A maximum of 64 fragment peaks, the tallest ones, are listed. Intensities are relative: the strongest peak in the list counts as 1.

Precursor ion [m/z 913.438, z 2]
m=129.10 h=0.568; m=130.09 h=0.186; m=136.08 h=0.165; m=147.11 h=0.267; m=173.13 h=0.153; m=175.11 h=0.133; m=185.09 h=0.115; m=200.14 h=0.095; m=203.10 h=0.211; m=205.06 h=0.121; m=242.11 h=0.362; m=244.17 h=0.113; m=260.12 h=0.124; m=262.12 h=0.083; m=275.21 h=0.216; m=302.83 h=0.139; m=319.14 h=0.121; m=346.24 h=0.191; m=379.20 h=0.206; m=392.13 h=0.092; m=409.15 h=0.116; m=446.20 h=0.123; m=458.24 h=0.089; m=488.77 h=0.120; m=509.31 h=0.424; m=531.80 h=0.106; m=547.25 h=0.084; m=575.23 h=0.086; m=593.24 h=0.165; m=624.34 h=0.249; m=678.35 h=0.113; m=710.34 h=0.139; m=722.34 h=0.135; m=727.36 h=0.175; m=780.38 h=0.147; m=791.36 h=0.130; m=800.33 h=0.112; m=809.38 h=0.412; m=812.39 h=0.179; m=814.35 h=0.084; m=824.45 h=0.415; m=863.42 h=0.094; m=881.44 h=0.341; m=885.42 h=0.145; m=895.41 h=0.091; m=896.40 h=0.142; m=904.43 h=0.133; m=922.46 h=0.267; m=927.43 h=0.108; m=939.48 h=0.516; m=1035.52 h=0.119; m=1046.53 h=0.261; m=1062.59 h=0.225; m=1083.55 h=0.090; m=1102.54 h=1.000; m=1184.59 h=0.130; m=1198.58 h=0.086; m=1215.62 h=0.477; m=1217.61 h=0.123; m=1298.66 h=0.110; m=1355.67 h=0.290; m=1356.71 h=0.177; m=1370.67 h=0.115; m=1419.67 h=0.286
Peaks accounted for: 147.11 y1 +K, 275.21 y2 +K, 346.24 y3 +A, 509.31 y4 +Y, 624.34 y5 +D, 824.45 y7 +SL, 939.48 y8 +D, 1102.54 y9 +Y, 1215.62 y10 +I, 1419.67 y12 +GM[+15.9949], 710.34 y12^2, 812.39 y14^2 +GF, 203.10 b2 +TT, 260.12 b3 +G, 129.10 y1-H2O, 130.09 y1-NH3, 922.46 y8-NH3, 1298.66 y11-CH4SO, 678.35 y12-CH4SO^2, 185.09 b2-H2O, 242.11 b3-H2O, 446.20 b5-H2O, 547.25 b6-CH4SO, 593.24 b6-H2O, 175.11 a2, 881.44 p-CH4SO^2, 904.43 p-H2O^2, 200.14 internal AK, 205.06 internal GM[+15.9949], 262.12 internal GFG, 409.15 internal GFGM[+15.9949], 136.08 Imm-Y
Putative IDs:
  TTGFGM[+15.9949]IYDSLDYAKK [0.99]
Mods: oxidation on M6 | Chemical formula: C82H124N18O27S | Calculated monoisotopic mass: 1824.8604 Da | Cleavages seen: 12 of 15 | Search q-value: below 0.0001 | Source protein: Small ribosomal subunit protein eS24 (Rps24, P62849) | Residues: 69-84 | Order not fixed by the main ion series: G5-M6, S10-L11

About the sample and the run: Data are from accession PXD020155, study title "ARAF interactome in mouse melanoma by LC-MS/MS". Species sampled: Mus musculus. Experimental condition: strain: NRAS-mutated mouse melanoma cells; material: cultured melanoma cells; medium: HAM F-12 with 10% fetal bovine serum; extract: anti-ARAF immunoprecipitation, on-bead tryptic digest. Digest: trypsin. For these measurements the instrument was Q Exactive HF-X and fragmentation was done by HCD.